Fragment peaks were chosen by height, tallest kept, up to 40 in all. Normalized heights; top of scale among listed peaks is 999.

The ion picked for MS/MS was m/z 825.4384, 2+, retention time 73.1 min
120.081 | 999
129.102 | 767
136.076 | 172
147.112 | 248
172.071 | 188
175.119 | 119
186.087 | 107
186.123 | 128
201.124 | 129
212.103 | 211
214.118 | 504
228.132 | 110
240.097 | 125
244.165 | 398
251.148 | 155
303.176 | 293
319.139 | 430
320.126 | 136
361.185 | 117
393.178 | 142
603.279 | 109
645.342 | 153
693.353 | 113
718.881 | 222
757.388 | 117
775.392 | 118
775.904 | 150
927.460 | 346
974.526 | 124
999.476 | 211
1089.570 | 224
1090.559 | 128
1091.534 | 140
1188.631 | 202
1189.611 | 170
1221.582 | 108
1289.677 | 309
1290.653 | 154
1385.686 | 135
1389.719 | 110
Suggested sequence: VNFTVDQIRAIMDK, probability 0.99
Mods: none; Formula: C72H120N20O22S; Precursor error: +1.0 ppm; Share of listed intensity explained: 49%; Cleavages seen: 8 of 13; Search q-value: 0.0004; Species: Mus musculus; Neutral mass: 1648.862 Da
Assignments: immonium F at 120.081, y1-18 at 129.102, y1 at 147.112, a2 at 186.123, b2 at 214.118, b3 at 361.185, y3 at 393.178, y11^2 at 645.342, y12^2 at 718.881, y13^2 at 775.904, y8 at 974.526, y9 at 1089.570, y10 at 1188.631, y11 at 1289.677

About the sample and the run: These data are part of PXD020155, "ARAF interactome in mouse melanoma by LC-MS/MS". The sample material stems from Mus musculus. Conditions of this sample: strain: NRAS-mutated mouse melanoma cells; material: cultured melanoma cells; medium: HAM F-12 with 10% fetal bovine serum; extract: anti-ARAF immunoprecipitation, on-bead tryptic digest. Proteins were subjected to digestion with trypsin. Spectra were recorded on Q Exactive HF-X using HCD fragmentation.